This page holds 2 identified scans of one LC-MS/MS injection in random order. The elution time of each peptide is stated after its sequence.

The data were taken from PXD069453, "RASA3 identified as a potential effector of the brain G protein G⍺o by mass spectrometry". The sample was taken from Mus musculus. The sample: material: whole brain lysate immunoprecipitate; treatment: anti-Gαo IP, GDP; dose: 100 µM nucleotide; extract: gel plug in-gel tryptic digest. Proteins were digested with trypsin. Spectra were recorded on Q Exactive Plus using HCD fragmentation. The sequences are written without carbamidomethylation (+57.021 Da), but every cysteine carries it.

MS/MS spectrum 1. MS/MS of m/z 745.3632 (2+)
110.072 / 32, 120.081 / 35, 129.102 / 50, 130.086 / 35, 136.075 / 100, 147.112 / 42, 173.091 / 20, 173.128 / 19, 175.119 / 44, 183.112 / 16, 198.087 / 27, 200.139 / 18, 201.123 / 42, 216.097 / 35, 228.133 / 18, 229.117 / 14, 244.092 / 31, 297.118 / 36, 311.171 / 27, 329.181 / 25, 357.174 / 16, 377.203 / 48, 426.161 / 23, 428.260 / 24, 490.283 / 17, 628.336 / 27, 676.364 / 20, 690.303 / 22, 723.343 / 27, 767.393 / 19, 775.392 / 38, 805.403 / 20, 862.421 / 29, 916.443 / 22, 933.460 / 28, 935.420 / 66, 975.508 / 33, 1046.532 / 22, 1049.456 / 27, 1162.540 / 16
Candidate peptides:
* EANELQQ[Deamidated]WITEK (confidence 98%)
Marked peaks:
110.072 / 32 ?, 120.081 / 35 ?, 129.102 / 50 y1-H2O, 130.086 / 35 y1-NH3, 136.075 / 100 ?, 147.112 / 42 y1, 173.091 / 20 a2, 173.128 / 19 ?, 175.119 / 44 ?, 183.112 / 16 ?, 198.087 / 27 ?, 200.139 / 18 ?, 201.123 / 42 ?, 216.097 / 35 ?, 228.133 / 18 ?, 229.117 / 14 ?, 244.092 / 31 ?, 297.118 / 36 b3-H2O, 311.171 / 27 ?, 329.181 / 25 ?, 357.174 / 16 internal NEL, 377.203 / 48 y3, 426.161 / 23 b4-H2O, 428.260 / 24 ?, 490.283 / 17 y4, 628.336 / 27 ?, 676.364 / 20 y5, 690.303 / 22 ?, 723.343 / 27 ?, 767.393 / 19 ?, 775.392 / 38 ?, 805.403 / 20 y6, 862.421 / 29 ?, 916.443 / 22 y7-NH3, 933.460 / 28 y7, 935.420 / 66 ?, 975.508 / 33 ?, 1046.532 / 22 y8, 1049.456 / 27 ?, 1162.540 / 16 ?
Eluted at 122.3 min

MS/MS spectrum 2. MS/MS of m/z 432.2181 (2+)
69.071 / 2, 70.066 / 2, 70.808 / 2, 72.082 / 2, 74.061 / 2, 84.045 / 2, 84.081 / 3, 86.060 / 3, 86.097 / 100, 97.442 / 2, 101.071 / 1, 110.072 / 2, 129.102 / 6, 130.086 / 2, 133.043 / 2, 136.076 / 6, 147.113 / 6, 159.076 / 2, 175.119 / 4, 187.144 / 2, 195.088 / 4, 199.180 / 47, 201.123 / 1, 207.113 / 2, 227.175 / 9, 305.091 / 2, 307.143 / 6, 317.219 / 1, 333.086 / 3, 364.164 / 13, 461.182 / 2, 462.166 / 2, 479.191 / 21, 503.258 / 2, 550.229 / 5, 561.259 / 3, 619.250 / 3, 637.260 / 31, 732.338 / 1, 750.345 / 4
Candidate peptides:
* IISAN[Deamidated]GCK (confidence 99%)
Marked peaks:
69.071 / 2 ?, 70.066 / 2 ?, 70.808 / 2 ?, 72.082 / 2 ?, 74.061 / 2 ?, 84.045 / 2 ?, 84.081 / 3 imm(K-NH3), 86.060 / 3 ?, 86.097 / 100 imm(L/I), 97.442 / 2 ?, 101.071 / 1 ?, 110.072 / 2 ?, 129.102 / 6 y1-H2O, 130.086 / 2 y1-NH3, 133.043 / 2 imm(C(cam)), 136.076 / 6 ?, 147.113 / 6 y1, 159.076 / 2 internal SA, 175.119 / 4 ?, 187.144 / 2 ?, 195.088 / 4 ?, 199.180 / 47 a2, 201.123 / 1 internal IS, 207.113 / 2 ?, 227.175 / 9 b2, 305.091 / 2 ?, 307.143 / 6 y2, 317.219 / 1 ?, 333.086 / 3 internal N[Deamidated]GC, 364.164 / 13 y3, 461.182 / 2 y4-H2O, 462.166 / 2 y4-NH3, 479.191 / 21 y4, 503.258 / 2 ?, 550.229 / 5 y5, 561.259 / 3 ?, 619.250 / 3 y6-H2O, 637.260 / 31 y6, 732.338 / 1 y7-H2O, 750.345 / 4 y7
Eluted at 30.6 min